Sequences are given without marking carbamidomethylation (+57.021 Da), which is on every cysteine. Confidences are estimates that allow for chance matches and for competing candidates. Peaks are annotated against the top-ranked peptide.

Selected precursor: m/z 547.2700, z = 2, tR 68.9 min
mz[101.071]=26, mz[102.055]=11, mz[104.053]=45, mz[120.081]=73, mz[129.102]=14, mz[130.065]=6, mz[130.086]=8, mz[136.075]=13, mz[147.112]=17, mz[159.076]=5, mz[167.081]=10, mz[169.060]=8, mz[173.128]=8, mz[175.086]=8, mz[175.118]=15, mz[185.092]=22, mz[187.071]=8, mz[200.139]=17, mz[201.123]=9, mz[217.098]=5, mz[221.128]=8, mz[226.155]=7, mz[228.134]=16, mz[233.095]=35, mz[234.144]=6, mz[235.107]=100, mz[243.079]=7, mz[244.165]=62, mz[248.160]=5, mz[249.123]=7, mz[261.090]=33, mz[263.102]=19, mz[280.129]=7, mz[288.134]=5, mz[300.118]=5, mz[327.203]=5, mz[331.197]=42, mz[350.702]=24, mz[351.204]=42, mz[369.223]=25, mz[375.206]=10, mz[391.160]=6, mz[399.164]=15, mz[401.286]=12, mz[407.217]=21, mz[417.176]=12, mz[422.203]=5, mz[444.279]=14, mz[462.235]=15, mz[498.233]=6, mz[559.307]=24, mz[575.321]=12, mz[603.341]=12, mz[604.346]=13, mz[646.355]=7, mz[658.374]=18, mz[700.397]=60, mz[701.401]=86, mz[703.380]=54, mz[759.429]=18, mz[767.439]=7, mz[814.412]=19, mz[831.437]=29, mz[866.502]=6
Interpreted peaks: 147.112 y1, 244.165 y2, 375.206 y3, 462.235 y4, 575.321 y5, 646.355 y6, 703.380 y7, 831.437 y8, 263.102 b2, 391.160 b3, 129.102 y1-H2O, 130.086 y1-NH3, 226.155 y2-H2O, 814.412 y8-NH3, 407.217 y8-H2O^2, 235.107 a2, 101.071 imm. Q, 104.053 imm. M, 120.081 imm. F
Top hit: DFQGALSMPK - almost certain, 99%
Theoretical neutral mass: 1092.5274 Da | Error: -1.8 ppm | Cleavages seen: 8 of 9 | Observed mass: 1092.525 Da

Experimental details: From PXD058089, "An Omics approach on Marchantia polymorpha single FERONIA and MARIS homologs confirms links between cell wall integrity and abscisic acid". Biological source: Marchantia polymorpha. Sample conditions: run type: fraction series; material: thallus with rhizoids; pooled conditions: Tak-1, Tak-2, Mpfer-1, Mpmri-1; extract: strong cation exchange fractionation; fraction: SCX fraction 5. Digestion enzyme: trypsin. Fragmentation was carried out by HCD, with Q Exactive Plus as the instrument.